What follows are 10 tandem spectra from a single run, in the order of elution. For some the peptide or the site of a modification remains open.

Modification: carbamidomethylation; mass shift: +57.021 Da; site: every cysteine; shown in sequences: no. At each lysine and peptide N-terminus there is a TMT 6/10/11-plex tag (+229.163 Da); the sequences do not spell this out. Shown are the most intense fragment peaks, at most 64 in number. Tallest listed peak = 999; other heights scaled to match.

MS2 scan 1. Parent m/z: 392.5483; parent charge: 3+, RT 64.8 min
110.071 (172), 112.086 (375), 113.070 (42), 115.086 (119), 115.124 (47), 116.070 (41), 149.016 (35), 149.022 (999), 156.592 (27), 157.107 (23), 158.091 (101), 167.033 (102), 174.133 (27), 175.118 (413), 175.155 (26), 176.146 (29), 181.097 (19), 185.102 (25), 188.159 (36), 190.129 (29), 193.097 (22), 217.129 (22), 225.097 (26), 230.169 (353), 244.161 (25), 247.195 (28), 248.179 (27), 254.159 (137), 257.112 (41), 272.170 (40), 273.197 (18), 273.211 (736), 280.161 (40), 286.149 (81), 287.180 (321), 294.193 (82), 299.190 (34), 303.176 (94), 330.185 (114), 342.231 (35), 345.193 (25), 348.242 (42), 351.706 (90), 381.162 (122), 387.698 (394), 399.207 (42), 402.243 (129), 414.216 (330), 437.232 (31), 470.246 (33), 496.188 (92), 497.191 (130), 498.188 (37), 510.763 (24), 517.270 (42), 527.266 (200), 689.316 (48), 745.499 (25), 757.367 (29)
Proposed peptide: TRGDDVQR, fair, 70%; or something unlisted, speculative, 30%
Assigned peaks:
112.086	R-NH3 immonium
157.107	y1-H2O
158.091	y1-NH3
175.118	y1
230.169	intact tag
244.161	b2++
286.149	y2-NH3
303.176	y2
330.185	b4++
387.698	b5++
402.243	y3
437.232	b6++
517.270	y4
689.316	y6
757.367	b5-NH3

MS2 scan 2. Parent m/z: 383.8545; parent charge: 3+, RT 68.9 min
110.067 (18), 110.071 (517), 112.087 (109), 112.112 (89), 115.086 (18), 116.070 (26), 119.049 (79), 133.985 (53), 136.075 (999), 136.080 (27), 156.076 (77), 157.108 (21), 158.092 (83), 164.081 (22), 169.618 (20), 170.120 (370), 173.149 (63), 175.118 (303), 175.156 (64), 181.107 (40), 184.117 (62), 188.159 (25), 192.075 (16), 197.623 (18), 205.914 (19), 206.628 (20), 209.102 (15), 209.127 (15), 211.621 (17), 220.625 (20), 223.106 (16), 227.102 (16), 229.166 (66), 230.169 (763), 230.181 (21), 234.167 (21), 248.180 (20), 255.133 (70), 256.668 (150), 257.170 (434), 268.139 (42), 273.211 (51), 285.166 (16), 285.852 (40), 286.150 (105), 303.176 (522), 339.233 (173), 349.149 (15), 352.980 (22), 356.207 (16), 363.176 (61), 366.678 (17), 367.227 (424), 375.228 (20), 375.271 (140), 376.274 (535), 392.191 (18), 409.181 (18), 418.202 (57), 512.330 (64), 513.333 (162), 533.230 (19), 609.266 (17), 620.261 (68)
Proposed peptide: HYSDDQR, good, 90%
Assigned peaks:
110.071	H immonium
112.087	R-NH3 immonium
136.075	Y immonium
157.108	y1-H2O
158.092	y1-NH3
175.118	y1
184.117	b1++
230.169	intact tag
285.166	y2-H2O
286.150	y2-NH3
303.176	y2
339.233	a1
366.678	b4++
367.227	b1
418.202	y3
533.230	y4
620.261	y5

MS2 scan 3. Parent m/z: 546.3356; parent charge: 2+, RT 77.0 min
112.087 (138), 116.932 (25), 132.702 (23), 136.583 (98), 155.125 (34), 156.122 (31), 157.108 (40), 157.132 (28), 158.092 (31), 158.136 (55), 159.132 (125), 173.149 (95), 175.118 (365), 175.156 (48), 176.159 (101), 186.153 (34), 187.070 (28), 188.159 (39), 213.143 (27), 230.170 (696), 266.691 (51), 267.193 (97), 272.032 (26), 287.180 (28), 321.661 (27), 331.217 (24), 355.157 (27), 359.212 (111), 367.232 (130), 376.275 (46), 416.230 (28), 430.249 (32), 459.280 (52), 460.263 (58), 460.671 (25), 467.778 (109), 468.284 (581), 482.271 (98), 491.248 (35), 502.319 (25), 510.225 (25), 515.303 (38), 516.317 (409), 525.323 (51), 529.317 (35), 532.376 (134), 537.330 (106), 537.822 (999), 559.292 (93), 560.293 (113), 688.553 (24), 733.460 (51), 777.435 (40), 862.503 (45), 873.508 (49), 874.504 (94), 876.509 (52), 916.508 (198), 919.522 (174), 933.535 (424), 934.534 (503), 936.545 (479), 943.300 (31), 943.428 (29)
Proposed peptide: no confident match

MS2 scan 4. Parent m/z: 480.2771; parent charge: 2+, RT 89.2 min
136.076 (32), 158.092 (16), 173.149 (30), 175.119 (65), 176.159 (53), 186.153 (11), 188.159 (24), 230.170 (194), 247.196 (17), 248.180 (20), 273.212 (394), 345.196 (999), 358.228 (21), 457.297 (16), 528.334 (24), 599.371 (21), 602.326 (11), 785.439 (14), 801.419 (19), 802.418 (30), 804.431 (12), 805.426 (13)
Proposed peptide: QVAAADR, fair, 75%; or something unlisted, speculative, 25%
Assigned peaks:
158.092	y1-NH3
175.119	y1
230.170	intact tag
358.228	b1
457.297	b2
528.334	b3
599.371	b4
602.326	y6
785.439	b6

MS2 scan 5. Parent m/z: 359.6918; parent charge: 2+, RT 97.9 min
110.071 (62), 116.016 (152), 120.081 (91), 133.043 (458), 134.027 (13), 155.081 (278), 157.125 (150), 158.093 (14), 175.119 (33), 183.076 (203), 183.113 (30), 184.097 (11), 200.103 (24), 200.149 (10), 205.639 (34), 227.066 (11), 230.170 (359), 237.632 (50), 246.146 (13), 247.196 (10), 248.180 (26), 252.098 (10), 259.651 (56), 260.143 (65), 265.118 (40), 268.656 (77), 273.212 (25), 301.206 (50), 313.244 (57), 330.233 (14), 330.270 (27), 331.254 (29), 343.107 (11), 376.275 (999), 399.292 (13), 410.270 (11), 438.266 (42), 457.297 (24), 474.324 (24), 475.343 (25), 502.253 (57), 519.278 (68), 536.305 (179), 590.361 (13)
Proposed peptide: no confident match

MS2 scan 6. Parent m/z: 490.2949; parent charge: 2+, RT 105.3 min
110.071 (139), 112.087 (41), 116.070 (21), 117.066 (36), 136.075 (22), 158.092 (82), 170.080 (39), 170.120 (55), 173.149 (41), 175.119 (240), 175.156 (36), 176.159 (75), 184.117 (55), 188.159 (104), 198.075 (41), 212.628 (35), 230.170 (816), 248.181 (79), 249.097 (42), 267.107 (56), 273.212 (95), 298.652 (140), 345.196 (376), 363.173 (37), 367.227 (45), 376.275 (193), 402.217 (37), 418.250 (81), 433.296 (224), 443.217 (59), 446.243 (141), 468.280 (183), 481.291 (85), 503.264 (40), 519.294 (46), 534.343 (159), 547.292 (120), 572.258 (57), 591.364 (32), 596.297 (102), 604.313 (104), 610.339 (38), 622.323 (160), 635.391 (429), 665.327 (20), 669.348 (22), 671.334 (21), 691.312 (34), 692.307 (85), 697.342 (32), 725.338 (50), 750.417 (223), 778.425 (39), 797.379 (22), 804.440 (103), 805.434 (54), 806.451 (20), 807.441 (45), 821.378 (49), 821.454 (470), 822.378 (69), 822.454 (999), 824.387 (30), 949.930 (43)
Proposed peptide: no peptide assigned
Part of the spectrum fits: HGGDEAVEHMR (3+), giving y1 175.119, y3 443.217, y4 572.258, b4 596.297, y5 671.334, b5 725.338

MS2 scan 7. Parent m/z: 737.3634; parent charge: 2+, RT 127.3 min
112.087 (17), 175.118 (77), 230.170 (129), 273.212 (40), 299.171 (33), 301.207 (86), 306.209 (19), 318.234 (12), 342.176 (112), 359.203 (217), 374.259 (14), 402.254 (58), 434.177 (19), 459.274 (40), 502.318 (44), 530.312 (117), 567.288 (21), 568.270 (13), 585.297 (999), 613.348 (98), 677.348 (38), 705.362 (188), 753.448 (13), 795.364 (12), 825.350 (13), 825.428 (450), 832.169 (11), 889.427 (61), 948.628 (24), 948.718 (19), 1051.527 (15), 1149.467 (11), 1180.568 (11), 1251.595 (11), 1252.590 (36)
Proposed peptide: ATGAM(ox)PDPEPSR, firm, 98%
Assigned peaks:
112.087	R-NH3 immonium
175.118	y1
230.170	intact tag
273.212	a1
301.207	b1
342.176	y3-NH3
359.203	y3
374.259	a2
402.254	b2
459.274	b3
502.318	a4
530.312	b4
567.288	y5-H2O
568.270	y5-NH3
585.297	y5
613.348	b5-CH4SO
677.348	b5
705.362	parent-CH4SO++
825.428	b7-CH4SO
889.427	b7
1051.527	b9-CH4SO

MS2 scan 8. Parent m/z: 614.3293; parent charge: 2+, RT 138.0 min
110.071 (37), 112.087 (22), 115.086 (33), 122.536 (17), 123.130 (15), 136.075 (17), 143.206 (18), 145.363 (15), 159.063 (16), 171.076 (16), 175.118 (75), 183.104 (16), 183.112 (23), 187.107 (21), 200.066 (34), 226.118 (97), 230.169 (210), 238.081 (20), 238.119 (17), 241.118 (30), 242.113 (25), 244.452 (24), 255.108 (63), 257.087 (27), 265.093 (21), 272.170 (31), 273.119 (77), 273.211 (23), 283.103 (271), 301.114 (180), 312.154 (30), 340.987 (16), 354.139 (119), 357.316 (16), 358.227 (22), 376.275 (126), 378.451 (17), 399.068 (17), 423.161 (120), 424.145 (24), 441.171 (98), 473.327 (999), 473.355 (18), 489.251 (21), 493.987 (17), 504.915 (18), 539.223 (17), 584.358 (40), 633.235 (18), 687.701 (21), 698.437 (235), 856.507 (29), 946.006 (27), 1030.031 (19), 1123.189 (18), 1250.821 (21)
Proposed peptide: unknown

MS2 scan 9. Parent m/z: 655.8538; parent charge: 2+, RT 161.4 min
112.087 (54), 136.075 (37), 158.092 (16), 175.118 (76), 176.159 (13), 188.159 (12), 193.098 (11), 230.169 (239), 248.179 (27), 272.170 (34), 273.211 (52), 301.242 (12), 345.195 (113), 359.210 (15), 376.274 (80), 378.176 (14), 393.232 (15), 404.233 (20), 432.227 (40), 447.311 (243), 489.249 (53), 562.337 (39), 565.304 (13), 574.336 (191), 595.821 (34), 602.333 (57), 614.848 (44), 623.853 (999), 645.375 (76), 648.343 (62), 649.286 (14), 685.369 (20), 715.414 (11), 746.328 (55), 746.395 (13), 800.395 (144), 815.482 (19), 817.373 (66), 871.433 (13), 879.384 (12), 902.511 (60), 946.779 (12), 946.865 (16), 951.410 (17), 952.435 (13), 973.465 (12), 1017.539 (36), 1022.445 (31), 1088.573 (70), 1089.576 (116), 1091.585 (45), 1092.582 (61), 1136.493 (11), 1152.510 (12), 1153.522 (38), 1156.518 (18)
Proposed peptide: DSGIM(ox)DAK, good, 90%
Assigned peaks:
230.169	intact tag
345.195	b1
376.274	y1
404.233	a2
432.227	b2
447.311	y2
489.249	b3
562.337	y3
574.336	a4
602.333	b4
623.853	parent-CH4SO++
645.375	y4-CH4SO
685.369	b5-CH4SO
800.395	b6-CH4SO
815.482	y6-CH4SO
871.433	b7-CH4SO
902.511	y7-CH4SO

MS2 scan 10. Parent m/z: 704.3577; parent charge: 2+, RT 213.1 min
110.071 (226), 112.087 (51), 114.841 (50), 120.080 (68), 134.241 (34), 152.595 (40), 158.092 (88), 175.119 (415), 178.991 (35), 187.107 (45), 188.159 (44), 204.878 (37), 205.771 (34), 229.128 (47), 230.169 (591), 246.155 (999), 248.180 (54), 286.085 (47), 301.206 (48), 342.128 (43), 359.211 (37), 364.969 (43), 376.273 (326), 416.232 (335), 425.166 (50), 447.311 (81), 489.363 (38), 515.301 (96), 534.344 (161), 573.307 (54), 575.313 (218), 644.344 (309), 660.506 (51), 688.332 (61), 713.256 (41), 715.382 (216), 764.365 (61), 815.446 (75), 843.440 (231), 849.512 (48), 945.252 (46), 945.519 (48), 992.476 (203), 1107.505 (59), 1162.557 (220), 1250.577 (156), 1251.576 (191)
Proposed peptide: ADVEAQFGDAR, firm, 98%
Assigned peaks:
112.087	R-NH3 immonium
120.080	F immonium
158.092	y1-NH3
175.119	y1
229.128	y2-NH3
230.169	intact tag
246.155	y2
301.206	b1
416.232	b2
515.301	b3
644.344	b4
715.382	b5
764.365	y7
815.446	a6
843.440	b6
992.476	y9
1107.505	y10
1162.557	b9

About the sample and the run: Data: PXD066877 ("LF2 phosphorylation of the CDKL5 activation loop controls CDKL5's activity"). Derived from Chlamydomonas reinhardtii. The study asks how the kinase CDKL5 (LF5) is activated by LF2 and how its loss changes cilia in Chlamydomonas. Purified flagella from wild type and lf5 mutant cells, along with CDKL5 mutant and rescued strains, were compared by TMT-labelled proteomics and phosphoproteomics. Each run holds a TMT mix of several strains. The sample: method: TMT 6-plex, Q Exactive Plus. The protein sample was treated with trypsin for digestion. The fragmentation method was HCD.